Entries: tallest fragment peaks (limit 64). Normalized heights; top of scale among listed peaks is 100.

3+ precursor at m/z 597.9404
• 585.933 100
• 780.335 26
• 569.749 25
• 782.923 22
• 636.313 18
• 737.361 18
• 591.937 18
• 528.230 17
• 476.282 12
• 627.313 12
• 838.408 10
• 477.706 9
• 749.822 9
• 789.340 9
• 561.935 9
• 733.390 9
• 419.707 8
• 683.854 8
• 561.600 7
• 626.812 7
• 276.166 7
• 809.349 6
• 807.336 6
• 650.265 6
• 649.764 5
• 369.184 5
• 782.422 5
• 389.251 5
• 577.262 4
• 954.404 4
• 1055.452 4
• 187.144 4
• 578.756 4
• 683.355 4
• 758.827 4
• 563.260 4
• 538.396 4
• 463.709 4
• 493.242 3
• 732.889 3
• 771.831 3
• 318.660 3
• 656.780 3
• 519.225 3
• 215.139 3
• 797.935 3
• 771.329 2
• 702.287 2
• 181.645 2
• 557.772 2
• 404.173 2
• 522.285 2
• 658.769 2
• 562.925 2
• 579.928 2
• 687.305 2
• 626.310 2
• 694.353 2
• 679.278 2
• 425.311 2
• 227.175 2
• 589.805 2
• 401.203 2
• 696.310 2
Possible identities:
#1 TLGEMM[Oxidation]QFTTC[Carbamidomethyl]SITR [60%]
#2 TLGEM[Oxidation]MQFTTC[Carbamidomethyl]SITR [35%]
These differ only in where the modification sits.
Interpreted peaks for the first candidate:
276.166 y2
389.251 y3
476.282 y4
636.313 y5
318.660 y5++
737.361 y6
369.184 y6++
838.408 y7
419.707 y7++
493.242 y8++
696.310 y11++
789.340 y13++
215.139 b2
401.203 b4
679.278 b6
807.336 b7
954.404 b8
1055.452 b9
687.305 y11-H2O++
780.335 y13-H2O++
187.144 a2
591.937 p-H2O+++

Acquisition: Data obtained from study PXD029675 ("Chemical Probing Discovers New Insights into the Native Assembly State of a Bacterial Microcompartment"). Source organism: Salmonella enterica subsp. enterica serovar Typhimurium str. LT2. Proteins were subjected to digestion with trypsin. Acquisition: CID on Orbitrap Fusion Lumos.